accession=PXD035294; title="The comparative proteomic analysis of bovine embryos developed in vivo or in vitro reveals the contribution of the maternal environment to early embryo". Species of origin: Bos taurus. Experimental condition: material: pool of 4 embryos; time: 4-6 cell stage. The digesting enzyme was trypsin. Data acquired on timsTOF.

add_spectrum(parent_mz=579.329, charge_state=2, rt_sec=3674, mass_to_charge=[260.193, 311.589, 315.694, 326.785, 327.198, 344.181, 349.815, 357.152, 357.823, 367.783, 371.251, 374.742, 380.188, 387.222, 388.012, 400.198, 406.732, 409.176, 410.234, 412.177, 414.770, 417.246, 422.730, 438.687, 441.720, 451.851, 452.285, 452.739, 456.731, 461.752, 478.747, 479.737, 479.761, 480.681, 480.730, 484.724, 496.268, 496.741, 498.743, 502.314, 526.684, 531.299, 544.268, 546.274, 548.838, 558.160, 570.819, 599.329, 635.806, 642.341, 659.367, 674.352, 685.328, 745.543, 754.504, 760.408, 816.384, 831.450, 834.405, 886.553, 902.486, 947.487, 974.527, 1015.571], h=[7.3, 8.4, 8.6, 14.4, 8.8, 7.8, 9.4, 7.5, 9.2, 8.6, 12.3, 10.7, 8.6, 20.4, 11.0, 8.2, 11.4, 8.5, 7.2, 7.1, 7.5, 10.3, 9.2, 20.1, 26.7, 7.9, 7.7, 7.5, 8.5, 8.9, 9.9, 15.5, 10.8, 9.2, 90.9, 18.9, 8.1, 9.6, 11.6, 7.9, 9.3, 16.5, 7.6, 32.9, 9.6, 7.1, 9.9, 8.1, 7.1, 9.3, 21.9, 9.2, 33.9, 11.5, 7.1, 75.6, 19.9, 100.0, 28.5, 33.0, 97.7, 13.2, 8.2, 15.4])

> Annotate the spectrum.
417.246: y3 +ELR
659.367: y5 +LE
760.408: y6 +T
831.450: y7 +A
902.486: y8 +A
1015.571: y9 +L
327.198: b4
642.341: y5-NH3
344.181: internal TLE

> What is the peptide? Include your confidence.
AALAATLEELR (confidence 99%)

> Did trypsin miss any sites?
Zero missed sites.

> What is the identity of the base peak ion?
That peak, m/z 831.450, is y7: the last 7 residues (ATLEELR), charge 1+.